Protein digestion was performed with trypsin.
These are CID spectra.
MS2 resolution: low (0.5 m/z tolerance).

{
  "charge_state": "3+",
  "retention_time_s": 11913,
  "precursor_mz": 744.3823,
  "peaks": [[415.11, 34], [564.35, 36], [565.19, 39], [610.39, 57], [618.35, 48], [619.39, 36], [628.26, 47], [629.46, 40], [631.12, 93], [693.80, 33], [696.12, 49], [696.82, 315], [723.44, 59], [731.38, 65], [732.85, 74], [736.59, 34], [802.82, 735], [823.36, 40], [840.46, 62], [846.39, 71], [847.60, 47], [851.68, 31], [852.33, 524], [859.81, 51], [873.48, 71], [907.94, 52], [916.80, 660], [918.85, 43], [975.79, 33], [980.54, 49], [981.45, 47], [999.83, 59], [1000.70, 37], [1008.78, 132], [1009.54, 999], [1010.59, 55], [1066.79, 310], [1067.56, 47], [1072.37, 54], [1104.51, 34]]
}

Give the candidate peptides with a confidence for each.
VDGQEVLVMREEDIMAVVAK (0.99)

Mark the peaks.
b_10++ = 564.35, y_6 = 618.35, b_6 = 628.26, y_11++ = 631.12, y_12++ = 696.82, y_7 = 731.38, y_14++ = 802.82, b_8-NH3 = 823.36, b_8 = 840.46, y_8 = 846.39, y_15++ = 852.33, y_16++ = 916.80, y_17++ = 980.54, y_18++ = 1008.78, y_19++ = 1066.79, y_10 = 1104.51